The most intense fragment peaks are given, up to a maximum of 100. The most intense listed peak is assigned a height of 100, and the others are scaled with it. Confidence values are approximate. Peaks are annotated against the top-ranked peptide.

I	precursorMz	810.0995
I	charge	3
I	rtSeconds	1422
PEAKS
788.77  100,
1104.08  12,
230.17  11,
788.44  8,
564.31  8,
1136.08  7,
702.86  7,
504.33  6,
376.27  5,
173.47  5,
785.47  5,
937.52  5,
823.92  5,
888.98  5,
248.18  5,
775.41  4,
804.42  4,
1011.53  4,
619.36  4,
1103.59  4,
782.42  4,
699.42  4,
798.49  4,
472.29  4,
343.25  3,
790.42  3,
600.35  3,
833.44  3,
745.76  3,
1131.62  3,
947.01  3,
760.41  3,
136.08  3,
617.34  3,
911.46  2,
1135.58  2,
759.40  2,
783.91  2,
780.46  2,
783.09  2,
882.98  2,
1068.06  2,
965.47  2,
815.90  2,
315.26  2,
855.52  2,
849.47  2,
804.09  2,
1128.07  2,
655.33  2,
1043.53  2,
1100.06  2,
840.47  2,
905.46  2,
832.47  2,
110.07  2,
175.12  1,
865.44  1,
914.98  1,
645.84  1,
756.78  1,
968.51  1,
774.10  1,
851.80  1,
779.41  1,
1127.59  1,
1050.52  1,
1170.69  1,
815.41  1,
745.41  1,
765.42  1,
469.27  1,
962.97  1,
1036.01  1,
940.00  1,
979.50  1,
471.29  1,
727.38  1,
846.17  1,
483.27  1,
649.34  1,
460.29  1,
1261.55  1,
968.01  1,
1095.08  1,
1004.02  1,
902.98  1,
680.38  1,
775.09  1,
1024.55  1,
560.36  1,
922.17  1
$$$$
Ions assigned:
376.27 y1 +K(+229.16)
849.47 y5
649.34 y8++ +YER
815.90 y11++ +GFE
865.44 y12++ +V
914.98 y13++ +V
1043.53 y15++ +EQ
343.25 b1 +(+229.16)-L
472.29 b2 +E
600.35 b3 +Q
699.42 b4 +V
798.49 b5 +V
855.52 b6 +G
1131.62 b8 +FE
790.42 b11++ +YER
902.98 b13++ +PQ
460.29 y2-NH3
560.36 y3-CH4SO
785.47 y5-CH4SO
617.34 y8-CH4SO++
783.91 y11-CH4SO++
833.44 y12-CH4SO++
882.98 y13-CH4SO++
1011.53 y15-CH4SO++
315.26 a1
788.77 precursor-CH4SO+++
804.09 precursor-H2O+++
804.42 precursor-NH3+++
136.08 imm. Y
230.17 intact tag
Possible peptides:
1. (+229.16)-LEQVVGFEYERPQM(+15.99)TK(+229.16), probability 99%
Molecular formula: C103[13C]8H176N24[15N]2O32S | Theoretical neutral mass: 2427.2874 Da | Precursor mass error: -4.4 ppm | Explained intensity: 54% | Bond coverage: 10 of 15 | From protein: NAD-dependent epimerase/dehydratase domain-containing protein (CTHT_0053440, G0SDY4) | Neutral mass: 2427.277 Da | Order taken from the database: F7-E8, Y9-R11, P12-Q13, M14-T15

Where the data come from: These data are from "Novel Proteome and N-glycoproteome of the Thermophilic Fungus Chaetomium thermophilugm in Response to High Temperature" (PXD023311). Source organism: Thermochaetoides thermophila. Experimental condition: strain: CGMCC 3.17990; material: mycelium; medium: CCM medium; time: 3 days growth; temperature: 30, 50 and 55 °C mixed in one TMT set; fraction: 7. The peptides come from proteins digested with trypsin. Mass spectrometer: Q Exactive Plus. Fragmentation method: HCD.